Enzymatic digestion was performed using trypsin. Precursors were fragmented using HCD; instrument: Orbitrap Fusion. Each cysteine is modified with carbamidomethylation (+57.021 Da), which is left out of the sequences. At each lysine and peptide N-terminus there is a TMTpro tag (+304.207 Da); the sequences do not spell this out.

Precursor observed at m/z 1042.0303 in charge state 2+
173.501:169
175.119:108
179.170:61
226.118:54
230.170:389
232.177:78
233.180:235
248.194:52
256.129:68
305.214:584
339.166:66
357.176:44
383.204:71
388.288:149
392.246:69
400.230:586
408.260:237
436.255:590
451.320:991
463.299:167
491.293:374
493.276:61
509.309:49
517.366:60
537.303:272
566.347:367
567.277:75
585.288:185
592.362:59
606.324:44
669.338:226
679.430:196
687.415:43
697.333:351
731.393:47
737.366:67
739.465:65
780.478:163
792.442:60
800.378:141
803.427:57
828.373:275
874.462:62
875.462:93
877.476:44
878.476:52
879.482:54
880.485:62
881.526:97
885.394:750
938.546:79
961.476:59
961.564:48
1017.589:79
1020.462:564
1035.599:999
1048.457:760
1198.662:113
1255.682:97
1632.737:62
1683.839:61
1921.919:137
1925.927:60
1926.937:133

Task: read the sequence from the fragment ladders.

The uncharged mass of the precursor at m/z 1042.0303 (2+) is 2082.046 Da.

y ions in order from the C-terminus, measured from water plus a proton (19.018):
y1 451.320: +432.302 = K(+304.21)
y2 566.347: +115.027 = D
y3 679.430: +113.083 = L/I
y4 780.478: +101.048 = T
y5 881.526: +101.048 = T
y6 938.546: +57.020 = G
y7 1035.599: +97.053 = P
y8 1198.662: +163.063 = Y
y9 1255.682: +57.020 = G
From the end of the y ladder to the whole peptide (MH+): 827.37 = a stretch of undetermined residues

b ions, from the N-terminus, starting at a proton (1.007):
b1 436.255: +435.248 = M with the terminal +304.21
b2 537.303: +101.048 = T
b3 697.333: +160.030 = C(+57.02)
b4 828.373: +131.040 = M
b5 885.394: +57.021 = G
b6 1048.457: +163.063 = Y
b? 1632.737: +584.280 = a stretch of undetermined residues
(MH+ - H2O) less the final b ion: 432.31 = K(+304.21)

The peptide that matches is MTCMGYPGTTLDK, with a calculated mass of 2082.045 Da. Caveat: nothing in these steps tells L from I.

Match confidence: 99%
Fragment matches:
451.32 y_1
566.35 y_2
679.43 y_3
780.48 y_4
881.53 y_5
938.55 y_6
1035.60 y_7
1198.66 y_8
1255.68 y_9
436.26 b_1
537.30 b_2
697.33 b_3
828.37 b_4
885.39 b_5
1048.46 b_6
1632.74 b_12
1017.59 y_7-18
408.26 a_1
509.31 a_2
669.34 a_3
800.38 a_4
1020.46 a_6
256.13 int(PGT)
357.18 int(PGTT)
585.29 int(PGTTLD)
305.21 cleaved tag